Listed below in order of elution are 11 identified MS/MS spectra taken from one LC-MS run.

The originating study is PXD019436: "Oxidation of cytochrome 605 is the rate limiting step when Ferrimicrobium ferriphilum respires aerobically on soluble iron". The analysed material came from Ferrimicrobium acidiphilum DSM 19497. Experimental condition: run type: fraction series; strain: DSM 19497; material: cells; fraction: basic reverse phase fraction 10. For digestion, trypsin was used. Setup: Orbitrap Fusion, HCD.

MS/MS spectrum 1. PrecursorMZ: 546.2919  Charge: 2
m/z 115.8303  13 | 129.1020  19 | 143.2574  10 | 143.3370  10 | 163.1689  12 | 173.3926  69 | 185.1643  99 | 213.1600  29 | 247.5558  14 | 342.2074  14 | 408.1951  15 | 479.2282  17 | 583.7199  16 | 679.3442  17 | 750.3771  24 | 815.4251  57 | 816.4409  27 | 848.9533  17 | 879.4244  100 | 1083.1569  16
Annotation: 129.1020 is y1-H2O, 185.1643 is a2, 213.1600 is b2, 479.2282 is y4, 679.3442 is y6, 750.3771 is y7, 815.4251 is y8-CH4SO, 879.4244 is y8
Suggested sequence: VIEATVNAM[+15.9949]K
ID confidence: good
Explained intensity: 61%
Bonds covered: 4 of 9
Precursor neutral mass: 1090.569 Da

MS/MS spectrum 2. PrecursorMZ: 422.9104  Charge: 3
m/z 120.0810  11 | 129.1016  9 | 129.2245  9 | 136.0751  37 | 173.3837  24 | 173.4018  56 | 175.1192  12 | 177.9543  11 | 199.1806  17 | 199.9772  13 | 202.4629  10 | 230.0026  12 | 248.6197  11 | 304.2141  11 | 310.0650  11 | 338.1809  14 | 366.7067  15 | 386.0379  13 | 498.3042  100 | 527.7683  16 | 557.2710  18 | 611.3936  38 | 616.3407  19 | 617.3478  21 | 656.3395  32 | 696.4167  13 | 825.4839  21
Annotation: 129.1016 is y1-H2O, 498.3042 is b4, 557.2710 is y5, 611.3936 is b5, 656.3395 is y6, 825.4839 is b7
Suggested sequence: RLLDIVDHSAK
ID confidence: good
Explained intensity: 38%
Bonds covered: 4 of 10
Precursor neutral mass: 1265.709 Da

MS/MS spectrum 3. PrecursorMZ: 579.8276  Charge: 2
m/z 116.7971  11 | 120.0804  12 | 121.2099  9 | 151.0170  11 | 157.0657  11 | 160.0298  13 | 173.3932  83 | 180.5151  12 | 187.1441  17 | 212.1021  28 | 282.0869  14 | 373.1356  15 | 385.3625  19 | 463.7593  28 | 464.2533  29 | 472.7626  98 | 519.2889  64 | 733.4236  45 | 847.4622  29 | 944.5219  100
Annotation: 187.1441 is a2, 212.1021 is int(PN), 463.7593 is y9-H2O 2+, 464.2533 is y9-NH3 2+, 472.7626 is y9 2+, 519.2889 is y5, 733.4236 is y7, 847.4622 is y8, 944.5219 is y9
Suggested sequence: LTPNTIGISSR
ID confidence: good
Explained intensity: 67%
Bonds covered: 4 of 10
Precursor neutral mass: 1157.641 Da

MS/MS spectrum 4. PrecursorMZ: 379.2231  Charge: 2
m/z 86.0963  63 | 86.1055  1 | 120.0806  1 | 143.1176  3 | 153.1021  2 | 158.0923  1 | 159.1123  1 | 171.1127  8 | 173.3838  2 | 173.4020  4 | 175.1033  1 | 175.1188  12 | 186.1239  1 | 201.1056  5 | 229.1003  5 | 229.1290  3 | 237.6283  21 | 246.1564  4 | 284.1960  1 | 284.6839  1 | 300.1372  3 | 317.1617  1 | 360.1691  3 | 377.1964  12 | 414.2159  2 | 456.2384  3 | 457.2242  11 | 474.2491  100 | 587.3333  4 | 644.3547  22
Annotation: 86.0963 is L/I immonium, 143.1176 is a2, 153.1021 is b2-H2O, 158.0923 is y1-NH3, 171.1127 is b2, 175.1188 is y1, 201.1056 is int(PM-CO), 229.1003 is int(PM), 229.1290 is y2-NH3, 237.6283 is y4 2+, 246.1564 is y2, 284.1960 is b3, 300.1372 is int(PMA), 360.1691 is y3-NH3, 377.1964 is y3, 456.2384 is y4-H2O, 457.2242 is y4-NH3, 474.2491 is y4, 587.3333 is y5, 644.3547 is y6
Suggested sequence: LGIPMAR
ID confidence: firm
Explained intensity: 95%
Bonds covered: 6 of 6
Precursor neutral mass: 756.432 Da

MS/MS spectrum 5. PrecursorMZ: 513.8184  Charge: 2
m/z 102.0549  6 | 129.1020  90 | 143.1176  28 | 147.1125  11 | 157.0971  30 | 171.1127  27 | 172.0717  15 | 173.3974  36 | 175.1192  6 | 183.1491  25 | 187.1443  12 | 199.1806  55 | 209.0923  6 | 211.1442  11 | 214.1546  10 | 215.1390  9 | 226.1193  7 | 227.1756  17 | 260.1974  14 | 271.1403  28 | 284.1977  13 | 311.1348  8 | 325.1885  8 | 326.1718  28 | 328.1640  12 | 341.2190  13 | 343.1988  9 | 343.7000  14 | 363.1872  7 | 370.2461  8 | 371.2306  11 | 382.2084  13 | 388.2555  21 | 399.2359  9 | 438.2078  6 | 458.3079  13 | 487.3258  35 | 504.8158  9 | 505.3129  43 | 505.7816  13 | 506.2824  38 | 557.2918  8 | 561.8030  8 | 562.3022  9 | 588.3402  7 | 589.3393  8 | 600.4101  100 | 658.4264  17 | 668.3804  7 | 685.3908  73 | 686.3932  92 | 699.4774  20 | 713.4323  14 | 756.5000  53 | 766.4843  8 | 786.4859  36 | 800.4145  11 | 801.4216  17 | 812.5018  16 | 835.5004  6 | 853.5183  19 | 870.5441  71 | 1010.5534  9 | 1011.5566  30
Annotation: 129.1020 is a2, 147.1125 is y1, 157.0971 is b2, 172.0717 is int(NG), 260.1974 is y2, 271.1403 is b3, 311.1348 is b4-NH3, 328.1640 is b4, 341.2190 is int(LVQ), 370.2461 is y3-H2O, 371.2306 is y3-NH3, 388.2555 is y3, 487.3258 is y4, 504.8158 is prec-H2O 2+, 505.3129 is prec-NH3 2+, 600.4101 is y5, 699.4774 is y6, 756.5000 is y7, 853.5183 is y8-NH3, 870.5441 is y8
Suggested sequence: GVNGVLVQLK
ID confidence: firm
Explained intensity: 43%
Bonds covered: 8 of 9
Precursor neutral mass: 1025.622 Da
Likely also present: LLGLEPIDPPKSEK, charge 3, m/z 512.63; its peaks: 227.1756 is b2, 284.1977 is b3, 363.1872 is y3, 588.3402 is y5, 685.3908 is y6, 800.4145 is y7, 1010.5534 is y9

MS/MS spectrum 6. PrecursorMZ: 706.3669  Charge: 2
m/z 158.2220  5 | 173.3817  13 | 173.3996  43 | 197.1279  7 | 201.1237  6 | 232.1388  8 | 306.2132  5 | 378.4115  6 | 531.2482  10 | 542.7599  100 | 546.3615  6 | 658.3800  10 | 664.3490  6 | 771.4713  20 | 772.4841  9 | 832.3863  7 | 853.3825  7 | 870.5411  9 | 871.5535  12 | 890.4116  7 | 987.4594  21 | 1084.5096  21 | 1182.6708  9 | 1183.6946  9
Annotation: 197.1279 is b2-H2O, 232.1388 is y2, 531.2482 is y5, 542.7599 is y10 2+, 890.4116 is y8, 987.4594 is y9, 1084.5096 is y10
Suggested sequence: ITLPPDMLPSDGR
ID confidence: good
Explained intensity: 49%
Bonds covered: 5 of 12
Precursor neutral mass: 1410.719 Da

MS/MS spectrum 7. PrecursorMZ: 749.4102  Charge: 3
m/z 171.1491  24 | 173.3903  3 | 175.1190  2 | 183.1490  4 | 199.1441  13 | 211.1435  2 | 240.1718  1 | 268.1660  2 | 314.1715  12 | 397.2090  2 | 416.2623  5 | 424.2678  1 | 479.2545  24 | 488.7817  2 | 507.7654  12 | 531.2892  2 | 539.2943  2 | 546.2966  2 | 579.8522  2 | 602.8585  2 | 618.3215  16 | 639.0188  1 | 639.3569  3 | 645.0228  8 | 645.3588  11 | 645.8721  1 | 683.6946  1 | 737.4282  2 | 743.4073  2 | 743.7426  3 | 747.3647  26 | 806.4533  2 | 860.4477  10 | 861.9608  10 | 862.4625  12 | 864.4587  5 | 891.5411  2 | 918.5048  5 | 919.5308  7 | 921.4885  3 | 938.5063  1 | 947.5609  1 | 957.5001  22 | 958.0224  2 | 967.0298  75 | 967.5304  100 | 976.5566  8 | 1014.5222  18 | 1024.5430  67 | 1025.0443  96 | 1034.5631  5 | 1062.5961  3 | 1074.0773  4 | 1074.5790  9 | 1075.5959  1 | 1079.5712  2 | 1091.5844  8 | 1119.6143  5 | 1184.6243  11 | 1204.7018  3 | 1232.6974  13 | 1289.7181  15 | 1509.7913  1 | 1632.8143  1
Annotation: 171.1491 is a2, 175.1190 is y1, 183.1490 is int(PL-CO), 199.1441 is b2, 211.1435 is int(PL), 268.1660 is int(PLG), 314.1715 is b3, 397.2090 is int(GPIE), 416.2623 is y3, 424.2678 is int(PLGR), 479.2545 is y8 2+, 507.7654 is y9 2+, 531.2892 is y4, 618.3215 is y5, 645.0228 is y18 3+, 645.3588 is b13 2+, 737.4282 is b7, 743.4073 is prec-H2O 3+, 743.7426 is prec-H2O 3+ isotope, 747.3647 is y6, 860.4477 is y7, 861.9608 is y16 2+, 862.4625 is y16 2+ isotope, 918.5048 is y17 2+, 947.5609 is b9, 957.5001 is y8, 958.0224 is y18-H2O 2+, 967.0298 is y18 2+, 967.5304 is y18 2+ isotope, 1014.5222 is y9, 1024.5430 is y19 2+, 1025.0443 is y19 2+ isotope, 1062.5961 is b10, 1074.0773 is y20 2+, 1074.5790 is y20 2+ isotope, 1119.6143 is b11, 1184.6243 is y11, 1204.7018 is a12, 1232.6974 is b12, 1289.7181 is b13, 1509.7913 is y14
Suggested sequence: VVDPLGRPIDGLGPIESDIQR
ID confidence: firm
Explained intensity: 91%
Bonds covered: 17 of 20
Precursor neutral mass: 2245.209 Da

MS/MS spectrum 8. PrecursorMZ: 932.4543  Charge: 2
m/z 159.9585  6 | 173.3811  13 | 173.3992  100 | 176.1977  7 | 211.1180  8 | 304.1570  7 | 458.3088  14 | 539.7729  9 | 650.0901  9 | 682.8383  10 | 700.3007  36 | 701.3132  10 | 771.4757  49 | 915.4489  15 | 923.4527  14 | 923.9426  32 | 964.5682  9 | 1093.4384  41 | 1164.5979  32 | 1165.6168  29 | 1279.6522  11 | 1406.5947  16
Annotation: 211.1180 is b2-NH3, 458.3088 is y4, 700.3007 is b6, 771.4757 is y7, 923.4527 is prec-H2O 2+, 923.9426 is prec-NH3 2+, 1093.4384 is b9, 1164.5979 is y10, 1279.6522 is y11, 1406.5947 is b12
Suggested sequence: ARDNQDFMDALEVIAR
ID confidence: good
Explained intensity: 53%
Bonds covered: 4 of 15
Precursor neutral mass: 1862.894 Da

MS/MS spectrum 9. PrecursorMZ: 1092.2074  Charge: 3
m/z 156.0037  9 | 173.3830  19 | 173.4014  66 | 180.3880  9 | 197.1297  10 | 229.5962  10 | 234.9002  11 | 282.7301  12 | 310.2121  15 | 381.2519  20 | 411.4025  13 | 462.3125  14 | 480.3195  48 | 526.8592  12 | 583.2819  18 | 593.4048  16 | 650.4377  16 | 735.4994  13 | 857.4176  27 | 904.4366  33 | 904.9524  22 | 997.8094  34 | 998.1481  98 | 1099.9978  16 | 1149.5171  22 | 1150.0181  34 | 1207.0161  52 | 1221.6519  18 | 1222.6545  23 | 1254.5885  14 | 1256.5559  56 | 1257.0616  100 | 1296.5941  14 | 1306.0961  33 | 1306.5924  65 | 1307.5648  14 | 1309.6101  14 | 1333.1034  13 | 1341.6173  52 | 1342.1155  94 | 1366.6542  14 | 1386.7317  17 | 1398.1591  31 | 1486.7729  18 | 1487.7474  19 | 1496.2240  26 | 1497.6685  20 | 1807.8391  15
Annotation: 310.2121 is int(IPV), 381.2519 is b4, 462.3125 is b5-H2O, 480.3195 is b5, 593.4048 is b6, 857.4176 is y8, 904.4366 is y16 2+, 997.8094 is y27 3+, 998.1481 is y27 3+ isotope, 1149.5171 is y20 2+, 1150.0181 is y20 2+ isotope, 1207.0161 is y21 2+, 1254.5885 is y11, 1256.5559 is y22 2+, 1257.0616 is y22 2+ isotope, 1306.0961 is y23 2+, 1306.5924 is y23 2+ isotope, 1309.6101 is y24-CH4SO 2+, 1333.1034 is y24-NH3 2+, 1341.6173 is y24 2+, 1342.1155 is y24 2+ isotope, 1398.1591 is y25 2+, 1496.2240 is y27 2+
Suggested sequence: LGIPVIAVVDTNC[+57.0215]DPELVDHIM[+15.9949]PGNDDAIR
ID confidence: good
Explained intensity: 68%
Bonds covered: 11 of 29
Precursor neutral mass: 3273.600 Da

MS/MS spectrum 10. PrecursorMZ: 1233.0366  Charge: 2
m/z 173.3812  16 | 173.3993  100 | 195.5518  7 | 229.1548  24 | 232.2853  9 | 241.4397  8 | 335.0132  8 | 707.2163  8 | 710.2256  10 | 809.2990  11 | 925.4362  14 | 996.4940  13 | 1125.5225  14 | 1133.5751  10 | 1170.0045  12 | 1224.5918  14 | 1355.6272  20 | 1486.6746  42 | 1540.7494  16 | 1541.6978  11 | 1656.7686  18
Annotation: 710.2256 is b7, 809.2990 is b8, 925.4362 is y8, 996.4940 is y9, 1125.5225 is y10, 1224.5918 is y11, 1355.6272 is y12, 1486.6746 is y13, 1656.7686 is y15
Suggested sequence: M[+15.9949]TSDGSDVAVMMVEAGGTEFTWK
ID confidence: good
Explained intensity: 41%
Bonds covered: 8 of 22
Precursor neutral mass: 2464.059 Da

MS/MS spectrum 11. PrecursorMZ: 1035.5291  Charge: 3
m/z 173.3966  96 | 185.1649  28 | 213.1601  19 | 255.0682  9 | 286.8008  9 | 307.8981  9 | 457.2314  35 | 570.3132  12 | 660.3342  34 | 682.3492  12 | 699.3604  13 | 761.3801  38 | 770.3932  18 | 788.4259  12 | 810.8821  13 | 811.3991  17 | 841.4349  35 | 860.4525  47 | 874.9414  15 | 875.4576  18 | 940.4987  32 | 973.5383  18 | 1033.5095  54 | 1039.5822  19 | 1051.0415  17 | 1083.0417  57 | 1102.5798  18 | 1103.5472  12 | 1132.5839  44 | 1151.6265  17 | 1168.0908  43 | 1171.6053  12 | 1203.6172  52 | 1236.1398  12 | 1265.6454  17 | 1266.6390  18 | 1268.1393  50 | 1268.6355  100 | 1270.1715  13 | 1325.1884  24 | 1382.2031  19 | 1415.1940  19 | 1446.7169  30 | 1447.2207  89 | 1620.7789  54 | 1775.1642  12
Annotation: 185.1649 is a2, 213.1601 is b2, 457.2314 is b4, 570.3132 is b5, 660.3342 is y6, 699.3604 is b6, 761.3801 is y7, 770.3932 is b7, 810.8821 is y14 2+, 841.4349 is b8, 860.4525 is y8, 874.9414 is y15 2+, 940.4987 is b9, 973.5383 is y9, 1033.5095 is y18 2+, 1039.5822 is b10, 1051.0415 is y19-CH4SO 2+, 1083.0417 is y19 2+, 1102.5798 is y10, 1132.5839 is y20 2+, 1168.0908 is y21 2+, 1203.6172 is y22 2+, 1236.1398 is y23-CH4SO 2+, 1268.1393 is y23 2+, 1268.6355 is y23 2+ isotope, 1382.2031 is y25 2+, 1446.7169 is y26 2+, 1447.2207 is y26 2+ isotope, 1620.7789 is y14
Suggested sequence: VIEDIEAAVVGM[+15.9949]LKPEYEEIVTGEAEVR
ID confidence: firm
Explained intensity: 76%
Bonds covered: 16 of 27
Precursor neutral mass: 3103.565 Da